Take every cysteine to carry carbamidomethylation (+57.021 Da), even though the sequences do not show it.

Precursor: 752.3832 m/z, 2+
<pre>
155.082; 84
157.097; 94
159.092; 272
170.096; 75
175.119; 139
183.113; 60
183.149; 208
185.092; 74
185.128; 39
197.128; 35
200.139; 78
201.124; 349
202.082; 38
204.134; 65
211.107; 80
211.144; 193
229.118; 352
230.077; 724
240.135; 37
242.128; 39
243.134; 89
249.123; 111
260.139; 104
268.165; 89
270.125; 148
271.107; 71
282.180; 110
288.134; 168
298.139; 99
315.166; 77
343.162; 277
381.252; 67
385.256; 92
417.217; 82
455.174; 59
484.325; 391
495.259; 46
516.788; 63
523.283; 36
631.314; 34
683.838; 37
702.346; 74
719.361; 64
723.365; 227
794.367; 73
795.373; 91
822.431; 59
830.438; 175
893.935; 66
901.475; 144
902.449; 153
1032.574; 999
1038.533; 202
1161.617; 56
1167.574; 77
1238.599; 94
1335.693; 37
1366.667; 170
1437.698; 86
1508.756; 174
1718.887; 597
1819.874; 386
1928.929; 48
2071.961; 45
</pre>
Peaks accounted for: 200.139 (y2-18) | 201.124 (y2-17) | 202.082 (a2) | 230.077 (b2) | 315.166 (a3) | 343.162 (b3) | 455.174 (b4-17) | 516.788 (y9^2) | 702.346 (int. PLVYND) | 723.365 (y6) | 822.431 (y7) | 1032.574 (y9) | 1161.617 (y10)
Best match: DNLEPLVYNDIAK
Estimated probability: 90%
Close rivals: n/a
Chemical formula: C67H106N16O23
Mass error: -6.5 ppm
Measured neutral mass: 1502.752 Da
Order taken from the database: D1-N2, P5-L6, Y8-K13

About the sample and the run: The sample was sourced from Verticillium dahliae JR2. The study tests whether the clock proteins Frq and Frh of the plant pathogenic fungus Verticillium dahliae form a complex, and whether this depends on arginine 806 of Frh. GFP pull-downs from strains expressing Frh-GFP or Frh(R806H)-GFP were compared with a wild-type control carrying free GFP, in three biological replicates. Recorded for this sample: strain: JR2; material: mycelium; medium: simulated xylem medium; time: 2 days; extract: GFP pull-down eluate. Protein digestion was performed with trypsin. The measurements were made on Q Exactive HF. The peak lists were processed by MaxQuant, which moves fragments of known charge to their 1+ m/z.